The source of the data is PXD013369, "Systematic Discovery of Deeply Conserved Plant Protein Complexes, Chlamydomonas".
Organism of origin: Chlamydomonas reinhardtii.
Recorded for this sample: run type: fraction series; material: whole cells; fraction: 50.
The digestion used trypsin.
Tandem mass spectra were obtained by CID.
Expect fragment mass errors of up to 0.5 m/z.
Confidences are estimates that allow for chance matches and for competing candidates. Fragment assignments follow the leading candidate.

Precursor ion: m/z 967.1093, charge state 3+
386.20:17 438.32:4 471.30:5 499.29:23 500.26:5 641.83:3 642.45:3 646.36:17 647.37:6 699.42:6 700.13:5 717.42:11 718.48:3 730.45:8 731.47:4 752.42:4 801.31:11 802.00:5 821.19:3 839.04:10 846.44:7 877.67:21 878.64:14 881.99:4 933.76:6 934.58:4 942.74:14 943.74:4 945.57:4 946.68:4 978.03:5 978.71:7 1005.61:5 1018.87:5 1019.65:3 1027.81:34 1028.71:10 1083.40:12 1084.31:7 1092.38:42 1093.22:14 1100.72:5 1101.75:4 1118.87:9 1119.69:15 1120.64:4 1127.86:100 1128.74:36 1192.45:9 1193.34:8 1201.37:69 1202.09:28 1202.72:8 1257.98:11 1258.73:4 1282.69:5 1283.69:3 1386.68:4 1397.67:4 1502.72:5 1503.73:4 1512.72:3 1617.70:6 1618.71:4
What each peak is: 438.32 [y4], 730.45 [y6 +YE], 1005.61 [y8 +KF], 1119.69 [y9 +N], 1282.69 [y10 +Y], 1397.67 [y11 +D], 1512.72 [y12 +D], 821.19 [y13(2+) +K], 942.74 [y15(2+) +EN], 978.03 [y16(2+) +A], 1027.81 [y17(2+) +V], 1092.38 [y18(2+) +E], 1127.86 [y19(2+) +A], 1201.37 [y20(2+) +F], 801.31 [y20(3+)], 1257.98 [y21(2+) +L], 839.04 [y21(3+)], 386.20 [b3 +C(+39.99)LE], 499.29 [b4 +L], 646.36 [b5 +F], 717.42 [b6 +A], 846.44 [b7 +E], 945.57 [b8 +V], 1502.72 [b13], 1617.70 [b14 +D], 1118.87 [y19-H2O(2+)], 471.30 [a4], 877.67 [y7 or y14(2+)], 1083.40 [y18-H2O(2+) or y18-NH3(2+)], 1192.45 [y20-H2O(2+) or y20-NH3(2+)], 500.26 [b4 iso1], 647.37 [b5 iso1], 718.48 [b6 iso1], 731.47 [y6 iso1], 1120.64 [y9 iso1], 1283.69 [y10 iso1], 1503.73 [b13 iso1], 1618.71 [b14 iso1]
Potential peptides:
1. C(+39.99)LELFAEVAENKDDYNKFYESFGK	70%